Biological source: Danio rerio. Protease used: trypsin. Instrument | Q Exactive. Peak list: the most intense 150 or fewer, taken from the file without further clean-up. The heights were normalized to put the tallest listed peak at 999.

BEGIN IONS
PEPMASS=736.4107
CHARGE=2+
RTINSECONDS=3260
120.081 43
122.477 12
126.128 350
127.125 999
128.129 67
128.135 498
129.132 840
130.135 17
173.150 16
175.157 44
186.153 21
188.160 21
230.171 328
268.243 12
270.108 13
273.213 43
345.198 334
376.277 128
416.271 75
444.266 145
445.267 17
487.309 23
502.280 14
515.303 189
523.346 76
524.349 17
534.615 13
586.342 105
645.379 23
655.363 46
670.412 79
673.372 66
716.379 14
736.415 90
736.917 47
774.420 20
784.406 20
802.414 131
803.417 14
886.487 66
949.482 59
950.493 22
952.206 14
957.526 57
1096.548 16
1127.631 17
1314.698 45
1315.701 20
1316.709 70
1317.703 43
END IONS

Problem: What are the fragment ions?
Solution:
376.277	y(1) +K[TMT6plex]
523.346	y(2) +F
670.412	y(3) +F
886.487	y(5) +SE
957.526	y(6) +A
1127.631	y(8) +VA
345.198	b(1) +[TMT6plex]-D
444.266	b(2) +V
515.303	b(3) +A
586.342	b(4) +A
673.372	b(5) +S
802.414	b(6) +E
949.482	b(7) +F
1096.548	b(8) +F
655.363	b(5)-H2O
784.406	b(6)-H2O
416.271	a(2)
487.309	a(3)
645.379	a(5)
774.420	a(6)
736.415	prec 2+
120.081	imm(F)
230.171	tag ion
126.128	reporter ion
127.125	reporter ion
128.129	reporter ion
128.135	reporter ion
129.132	reporter ion
130.135	reporter ion
445.267	b(2) M+1
524.349	y(2) M+1
736.917	prec 2+ M+1
803.417	b(6) M+1
950.493	b(7) M+1

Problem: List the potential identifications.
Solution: [TMT6plex]-DVAASEFFK[TMT6plex], probability 0.99

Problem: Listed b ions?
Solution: b1, b2, b3, b4, b5, b6, b7 and b8.

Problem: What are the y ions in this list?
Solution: y1, y2, y3, y5, y6 and y8.

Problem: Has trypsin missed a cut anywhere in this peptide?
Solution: None.

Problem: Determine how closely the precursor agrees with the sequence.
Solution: m/z (calc) = 736.4135; error = -3.8 ppm.